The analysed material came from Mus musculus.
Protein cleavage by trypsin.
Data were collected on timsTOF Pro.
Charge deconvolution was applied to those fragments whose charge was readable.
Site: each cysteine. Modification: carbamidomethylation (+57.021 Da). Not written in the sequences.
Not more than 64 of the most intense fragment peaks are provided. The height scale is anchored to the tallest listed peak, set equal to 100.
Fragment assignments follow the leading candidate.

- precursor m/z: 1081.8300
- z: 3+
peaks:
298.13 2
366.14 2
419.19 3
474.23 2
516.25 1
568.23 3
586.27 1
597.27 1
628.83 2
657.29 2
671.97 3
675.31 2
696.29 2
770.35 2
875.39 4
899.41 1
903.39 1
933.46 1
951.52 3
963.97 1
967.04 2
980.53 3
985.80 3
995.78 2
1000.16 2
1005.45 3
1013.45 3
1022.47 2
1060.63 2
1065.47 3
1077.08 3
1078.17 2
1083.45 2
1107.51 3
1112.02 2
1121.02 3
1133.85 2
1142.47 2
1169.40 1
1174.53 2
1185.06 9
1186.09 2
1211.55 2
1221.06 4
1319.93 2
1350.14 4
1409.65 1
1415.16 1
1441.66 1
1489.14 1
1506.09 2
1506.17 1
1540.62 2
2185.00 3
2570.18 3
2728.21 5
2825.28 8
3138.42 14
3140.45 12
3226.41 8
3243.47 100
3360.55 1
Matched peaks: {"y4": 419.19, "y6": 675.31, "y8": 875.39, "y20++": 1107.51, "b21++": 1121.02, "b22++": 1185.06, "b26": 2825.28, "b29": 3138.42, "y6-H2O": 657.29, "b19-NH3++": 1005.45, "b21-H2O++": 1112.02, "b23-H2O++": 1211.55, "parent": 3243.47}
Candidate: LEGQSPPHSPPKGPEEDDETIQAEQQQGQS - 0.60
Neutral mass: 3242.468 Da